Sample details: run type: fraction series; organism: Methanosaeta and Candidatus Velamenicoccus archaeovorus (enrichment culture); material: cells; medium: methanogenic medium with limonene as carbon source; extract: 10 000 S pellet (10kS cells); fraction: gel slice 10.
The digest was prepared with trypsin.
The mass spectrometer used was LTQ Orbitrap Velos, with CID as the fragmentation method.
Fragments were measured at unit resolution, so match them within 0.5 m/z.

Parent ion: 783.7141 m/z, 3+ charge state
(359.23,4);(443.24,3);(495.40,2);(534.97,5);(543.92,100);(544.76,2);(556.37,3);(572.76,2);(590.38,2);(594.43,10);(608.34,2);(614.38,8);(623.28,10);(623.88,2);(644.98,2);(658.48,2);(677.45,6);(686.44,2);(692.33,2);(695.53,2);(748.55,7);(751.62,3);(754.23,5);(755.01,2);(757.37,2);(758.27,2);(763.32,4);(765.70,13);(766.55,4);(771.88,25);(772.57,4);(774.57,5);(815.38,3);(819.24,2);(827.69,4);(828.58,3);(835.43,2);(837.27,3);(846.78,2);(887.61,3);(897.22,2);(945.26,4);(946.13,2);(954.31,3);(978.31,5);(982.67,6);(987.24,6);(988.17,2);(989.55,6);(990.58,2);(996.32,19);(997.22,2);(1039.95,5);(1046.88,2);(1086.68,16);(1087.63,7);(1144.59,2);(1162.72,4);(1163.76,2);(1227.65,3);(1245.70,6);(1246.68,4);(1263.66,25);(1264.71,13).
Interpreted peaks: 359.23 -> b4, 495.40 -> y10^2, 543.92 -> y11^2, 590.38 -> y5, 594.43 -> y12^2, 623.28 -> b13-H2O^2, 644.98 -> y13^2, 658.48 -> b7, 677.45 -> y6, 695.53 -> y14^2, 748.55 -> y7, 835.43 -> y8, 897.22 -> y18^2, 982.67 -> b21^2, 989.55 -> y10, 990.58 -> y10 isotope, 996.32 -> y20^2, 1086.68 -> y11, 1087.63 -> y11 isotope, 1162.72 -> b12, 1163.76 -> b12 isotope, 1245.70 -> b13-H2O, 1263.66 -> b13, 1264.71 -> b13 isotope
Putative peptide: SGLTPTTSNTTTTPPGSASFGNPR
Certainty: confident
Runners-up: none close
Modifications: none; Precursor error: -1.7 ppm; Bond coverage: 13 of 23; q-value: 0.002; Precursor neutral mass: 2348.120 Da